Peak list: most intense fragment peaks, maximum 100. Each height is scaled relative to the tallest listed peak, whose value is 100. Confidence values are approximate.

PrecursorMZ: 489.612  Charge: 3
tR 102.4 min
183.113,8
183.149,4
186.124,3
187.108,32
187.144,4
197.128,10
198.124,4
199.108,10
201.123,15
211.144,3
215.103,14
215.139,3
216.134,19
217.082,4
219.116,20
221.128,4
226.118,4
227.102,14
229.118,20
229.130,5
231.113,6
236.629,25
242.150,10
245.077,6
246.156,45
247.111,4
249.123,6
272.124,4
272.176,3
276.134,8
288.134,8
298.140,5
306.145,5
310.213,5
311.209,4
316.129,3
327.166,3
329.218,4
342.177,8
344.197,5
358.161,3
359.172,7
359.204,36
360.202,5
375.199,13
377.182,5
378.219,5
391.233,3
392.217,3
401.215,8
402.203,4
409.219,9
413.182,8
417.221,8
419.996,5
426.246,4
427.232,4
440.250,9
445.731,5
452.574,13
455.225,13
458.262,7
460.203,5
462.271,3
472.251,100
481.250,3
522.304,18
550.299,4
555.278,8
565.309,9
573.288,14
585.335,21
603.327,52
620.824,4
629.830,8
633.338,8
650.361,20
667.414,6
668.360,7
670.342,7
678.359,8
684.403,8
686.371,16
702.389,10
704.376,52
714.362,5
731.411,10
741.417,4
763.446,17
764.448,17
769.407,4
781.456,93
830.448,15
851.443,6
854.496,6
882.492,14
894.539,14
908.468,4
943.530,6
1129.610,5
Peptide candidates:
1) IDESKLPVLPEAR 99%
PTMs: none
Molecular formula: C65H111N17O21
Monoisotopic mass: 1465.8140 Da
Bonds covered: 9 of 12
Fragment annotation: 201.123: a2; 229.118: b2; 229.130: y2-NH3; 236.629: y4++; 246.156: y2; 298.140: int(PEA); 310.213: int(LPV); 311.209: int(SKL-H2O); 329.218: int(SKL); 358.161: b3; 375.199: y3; 391.233: y7++; 392.217: b7++; 455.225: y4-NH3; 458.262: int(ESKL); 460.203: int(DESK); 472.251: y4; 555.278: b5-H2O; 573.288: b5; 585.335: y5; 668.360: b6-H2O; 684.403: y6; 686.371: b6; 763.446: y7-H2O; 781.456: y7; 854.496: a8; 882.492: b8; 894.539: y8

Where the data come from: The specimen is from Chlorobaculum tepidum TLS. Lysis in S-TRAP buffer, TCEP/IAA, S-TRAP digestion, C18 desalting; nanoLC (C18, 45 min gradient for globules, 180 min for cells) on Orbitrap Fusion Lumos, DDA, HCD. The sample: material: whole cell lysate; time: 40 hours post incubation. Digestion: trypsin. Method used for fragmentation: HCD.